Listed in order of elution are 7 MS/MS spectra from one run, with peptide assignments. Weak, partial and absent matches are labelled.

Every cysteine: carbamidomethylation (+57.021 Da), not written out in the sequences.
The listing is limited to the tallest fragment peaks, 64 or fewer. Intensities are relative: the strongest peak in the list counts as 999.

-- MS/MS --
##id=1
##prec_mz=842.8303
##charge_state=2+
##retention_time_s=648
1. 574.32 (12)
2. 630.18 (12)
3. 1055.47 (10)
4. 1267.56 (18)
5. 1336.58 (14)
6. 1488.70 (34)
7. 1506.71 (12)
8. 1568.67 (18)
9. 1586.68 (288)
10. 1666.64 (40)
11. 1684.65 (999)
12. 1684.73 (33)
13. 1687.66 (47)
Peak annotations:
y5 574.32
y9 1055.47
y11 +PD 1267.56
b5 630.18
y12-H3PO4 1336.58
parent 1684.65
Candidates, best first:
#1 SYS(+79.97)PDGKES(+79.97)PSDKK: 45%
#2 SY(+79.97)SPDGKES(+79.97)PSDKK: 30%
#3 S(+79.97)YSPDGKES(+79.97)PSDKK: 10%
The peaks do not settle the modification site.
Organism: Homo sapiens | Precursor neutral mass: 1683.646 Da

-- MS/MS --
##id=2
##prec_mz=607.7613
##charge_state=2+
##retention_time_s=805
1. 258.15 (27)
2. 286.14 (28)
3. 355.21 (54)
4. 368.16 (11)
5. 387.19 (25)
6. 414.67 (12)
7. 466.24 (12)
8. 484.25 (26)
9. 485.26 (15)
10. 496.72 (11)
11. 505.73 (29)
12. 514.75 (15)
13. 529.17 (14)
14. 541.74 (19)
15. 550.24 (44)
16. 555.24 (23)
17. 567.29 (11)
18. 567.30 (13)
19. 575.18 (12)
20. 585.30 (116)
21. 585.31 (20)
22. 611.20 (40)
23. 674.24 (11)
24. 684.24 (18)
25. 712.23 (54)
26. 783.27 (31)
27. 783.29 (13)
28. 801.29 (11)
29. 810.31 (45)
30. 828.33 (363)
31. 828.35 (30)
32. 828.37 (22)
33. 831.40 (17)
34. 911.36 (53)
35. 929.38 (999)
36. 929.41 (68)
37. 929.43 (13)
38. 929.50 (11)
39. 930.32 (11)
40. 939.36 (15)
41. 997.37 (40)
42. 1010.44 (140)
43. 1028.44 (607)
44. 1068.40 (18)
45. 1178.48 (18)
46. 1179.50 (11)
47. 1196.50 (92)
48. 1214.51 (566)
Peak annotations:
y3 +HAK 355.21
y4 +E 484.25
y5 +T 585.30
y6 +Y(+79.97) 828.33
y6(2+) 414.67
y7 +T 929.38
y8 +V 1028.44
y9(2+) +A 550.24
b3 +DAV 286.14
b4 +T 387.19
b8 997.37
b9 +A 1068.40
y4-H2O 466.24
y5-H2O 567.29
y6-H2O 810.31
y7-H2O 911.36
y8-H2O 1010.44
a3 258.15
parent 1214.51
TEH internal 368.16
TY(+79.97)TE internal 575.18
Candidates, best first:
#1 DAVTY(+79.97)TEHAK: 99%
Formula: C49H76N13O21P | Calculated monoisotopic mass: 1213.5016 Da | Share of listed intensity explained: 83% | Organism: Homo sapiens | Precursor neutral mass: 1213.508 Da

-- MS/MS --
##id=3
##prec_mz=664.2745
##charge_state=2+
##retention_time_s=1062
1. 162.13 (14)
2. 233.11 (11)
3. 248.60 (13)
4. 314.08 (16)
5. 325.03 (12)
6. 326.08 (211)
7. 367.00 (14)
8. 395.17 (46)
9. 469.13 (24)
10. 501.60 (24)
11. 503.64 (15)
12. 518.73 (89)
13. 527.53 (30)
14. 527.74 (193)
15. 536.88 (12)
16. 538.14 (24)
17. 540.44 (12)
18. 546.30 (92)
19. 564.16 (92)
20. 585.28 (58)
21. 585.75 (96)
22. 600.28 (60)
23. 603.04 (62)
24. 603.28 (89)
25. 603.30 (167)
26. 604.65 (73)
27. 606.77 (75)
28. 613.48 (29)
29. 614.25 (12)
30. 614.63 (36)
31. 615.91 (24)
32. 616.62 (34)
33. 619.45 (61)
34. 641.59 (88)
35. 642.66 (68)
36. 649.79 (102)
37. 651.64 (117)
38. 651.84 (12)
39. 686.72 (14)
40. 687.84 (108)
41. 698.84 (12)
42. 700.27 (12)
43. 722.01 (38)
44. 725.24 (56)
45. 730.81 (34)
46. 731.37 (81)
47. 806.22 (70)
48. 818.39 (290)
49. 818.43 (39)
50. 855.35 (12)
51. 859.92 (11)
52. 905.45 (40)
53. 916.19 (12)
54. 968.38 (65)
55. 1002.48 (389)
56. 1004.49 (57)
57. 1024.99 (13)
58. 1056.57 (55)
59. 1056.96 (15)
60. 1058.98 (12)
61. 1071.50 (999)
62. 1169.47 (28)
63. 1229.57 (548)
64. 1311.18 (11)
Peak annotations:
y5 603.30
y6 +Q 731.37
y7 +S 818.39
y9 +PS 1002.48
y10 +S(+79.97) 1169.47
b3 +SAS(+79.97) 326.08
b7 725.24
y10-H3PO4 1071.50
Candidates, best first:
#1 SAS(+79.97)PSSQGWQGR: 80%
#2 S(+79.97)ASPSSQGWQGR: 5%
The peaks do not settle the modification site.
Organism: Homo sapiens | Precursor neutral mass: 1326.534 Da

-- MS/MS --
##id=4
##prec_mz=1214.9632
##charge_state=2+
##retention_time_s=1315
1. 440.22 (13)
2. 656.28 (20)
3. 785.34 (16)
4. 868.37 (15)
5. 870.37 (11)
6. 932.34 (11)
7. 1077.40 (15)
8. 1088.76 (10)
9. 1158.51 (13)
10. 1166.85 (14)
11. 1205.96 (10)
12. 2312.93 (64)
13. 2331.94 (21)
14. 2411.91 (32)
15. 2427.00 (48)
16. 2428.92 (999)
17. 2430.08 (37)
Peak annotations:
b3 +IYY 440.22
b6 +SEE 785.34
b7-H2O 868.37
parent-H2O(2+) 1205.96
parent 2428.92
Candidates, best first:
#1 IYYSEETSS(+79.97)DQGNEDEEEPK: 25%
#2 IYYSEETS(+79.97)SDQGNEDEEEPK: 20%
#3 IYYSEET(+79.97)SSDQGNEDEEEPK: 15%
The peaks do not settle the modification site.
Precursor neutral mass: 2427.912 Da

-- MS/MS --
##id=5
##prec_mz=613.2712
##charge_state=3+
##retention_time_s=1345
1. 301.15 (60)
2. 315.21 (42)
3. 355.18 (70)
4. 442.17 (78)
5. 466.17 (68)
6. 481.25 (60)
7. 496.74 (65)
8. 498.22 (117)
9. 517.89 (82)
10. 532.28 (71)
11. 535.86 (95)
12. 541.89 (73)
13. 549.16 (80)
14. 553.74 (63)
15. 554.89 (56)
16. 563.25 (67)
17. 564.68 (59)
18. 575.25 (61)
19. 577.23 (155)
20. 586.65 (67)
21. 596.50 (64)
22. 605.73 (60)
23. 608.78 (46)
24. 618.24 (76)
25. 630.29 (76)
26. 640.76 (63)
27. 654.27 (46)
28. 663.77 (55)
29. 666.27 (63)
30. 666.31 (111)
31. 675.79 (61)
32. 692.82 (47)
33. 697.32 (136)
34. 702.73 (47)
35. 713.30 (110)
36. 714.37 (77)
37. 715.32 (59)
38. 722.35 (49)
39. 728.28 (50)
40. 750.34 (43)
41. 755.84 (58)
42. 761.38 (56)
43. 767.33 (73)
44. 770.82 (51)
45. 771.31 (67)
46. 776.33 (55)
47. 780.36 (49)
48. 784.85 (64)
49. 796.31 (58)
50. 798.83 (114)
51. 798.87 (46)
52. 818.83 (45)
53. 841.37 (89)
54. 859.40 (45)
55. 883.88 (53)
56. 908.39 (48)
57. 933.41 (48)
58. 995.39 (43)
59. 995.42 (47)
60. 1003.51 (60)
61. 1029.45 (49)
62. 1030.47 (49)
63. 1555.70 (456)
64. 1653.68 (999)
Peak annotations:
y3 +S(+79.97)QK 442.17
y5 +SH 666.27
y7 +LE 908.39
y8 +S 995.42
y8(2+) 498.22
y14(2+) 798.83
y15 +G 1653.68
y16(2+) +L 883.88
b8 715.32
y4-H3PO4 481.25
y9-NH3(2+) 553.74
y11-H2O(2+) 654.27
y15-H3PO4 1555.70
y15-NH3(2+) 818.83
b8-H2O 697.32
Candidates, best first:
#1 ALGGDVSDQSLESHS(+79.97)QK: 90%
#2 ALGGDVSDQSLES(+79.97)HSQK: 10%
The peaks do not settle the modification site.
Formula: C71H117N22O33P | Calculated monoisotopic mass: 1836.7891 Da | Share of listed intensity explained: 43% | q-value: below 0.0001 | Organism: Homo sapiens | Precursor neutral mass: 1836.792 Da

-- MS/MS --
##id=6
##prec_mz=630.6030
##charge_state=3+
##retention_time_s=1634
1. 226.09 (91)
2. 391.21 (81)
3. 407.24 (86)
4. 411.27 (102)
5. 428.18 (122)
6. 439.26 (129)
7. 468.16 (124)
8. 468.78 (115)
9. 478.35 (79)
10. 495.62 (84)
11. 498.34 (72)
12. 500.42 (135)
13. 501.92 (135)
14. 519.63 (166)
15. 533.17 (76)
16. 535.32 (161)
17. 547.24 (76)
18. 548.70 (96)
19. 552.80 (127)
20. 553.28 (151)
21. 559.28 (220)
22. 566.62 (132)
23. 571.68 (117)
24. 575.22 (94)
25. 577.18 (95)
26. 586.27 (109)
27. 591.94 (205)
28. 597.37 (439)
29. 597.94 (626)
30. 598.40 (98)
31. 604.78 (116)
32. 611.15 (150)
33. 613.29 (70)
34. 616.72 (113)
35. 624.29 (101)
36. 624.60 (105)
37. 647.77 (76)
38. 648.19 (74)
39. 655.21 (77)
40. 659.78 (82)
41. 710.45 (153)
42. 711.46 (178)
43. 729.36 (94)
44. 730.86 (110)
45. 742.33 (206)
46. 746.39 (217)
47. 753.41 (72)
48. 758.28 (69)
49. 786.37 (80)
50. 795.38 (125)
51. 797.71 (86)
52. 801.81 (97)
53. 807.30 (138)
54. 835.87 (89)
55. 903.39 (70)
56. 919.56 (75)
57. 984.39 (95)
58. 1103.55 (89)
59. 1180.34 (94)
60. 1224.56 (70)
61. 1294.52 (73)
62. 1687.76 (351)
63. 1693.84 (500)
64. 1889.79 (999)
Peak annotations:
y5 597.37
y6 +L 710.45
y8(2+) +PE 468.78
y9 +S(+79.97) 1103.55
y14 1687.76
b10 1180.34
y14-H3PO4(2+) 795.38
b12-H3PO4 1294.52
b12-H3PO4(2+) 647.77
b14-NH3(2+) 807.30
parent-H3PO4(3+) 597.94
parent-H2O(3+) 624.60
parent 1889.79
Candidates, best first:
#1 SDDSKSS(+79.97)S(+79.97)PELVTHLK: 30%
#2 SDDS(+79.97)KSSS(+79.97)PELVTHLK: 30%
#3 SDDSKS(+79.97)SS(+79.97)PELVTHLK: 20%
The peaks do not settle the modification site.
Precursor neutral mass: 1888.787 Da

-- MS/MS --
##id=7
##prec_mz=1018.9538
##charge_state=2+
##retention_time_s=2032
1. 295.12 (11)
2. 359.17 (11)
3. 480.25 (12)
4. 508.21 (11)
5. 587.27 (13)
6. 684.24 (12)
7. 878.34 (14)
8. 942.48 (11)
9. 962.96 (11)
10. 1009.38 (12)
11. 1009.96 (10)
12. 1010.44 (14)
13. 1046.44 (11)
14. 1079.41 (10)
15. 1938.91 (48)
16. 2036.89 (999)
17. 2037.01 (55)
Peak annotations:
y4 480.25
b3 +RSD 359.17
b6 +S(+79.97)AS 684.24
b10-NH3 1079.41
parent-H2O(2+) 1009.96
parent-NH3(2+) 1010.44
parent 2036.89
Candidates, best first:
#1 RSDS(+79.97)ASSEPVGIYQGFEK: 30%
#2 RSDSAS(+79.97)SEPVGIYQGFEK: 20%
#3 RS(+79.97)DSASSEPVGIYQGFEK: 5%
The peaks do not settle the modification site.
Precursor neutral mass: 2035.893 Da

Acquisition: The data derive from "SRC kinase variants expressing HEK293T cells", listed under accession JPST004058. Origin (species): Homo sapiens. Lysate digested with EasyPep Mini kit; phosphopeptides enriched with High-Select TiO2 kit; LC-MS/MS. Conditions of this sample: strain: HEK293T; material: cell lysate; extract: TiO2 phosphopeptide enrichment. Peptides were produced with trypsin as the protease.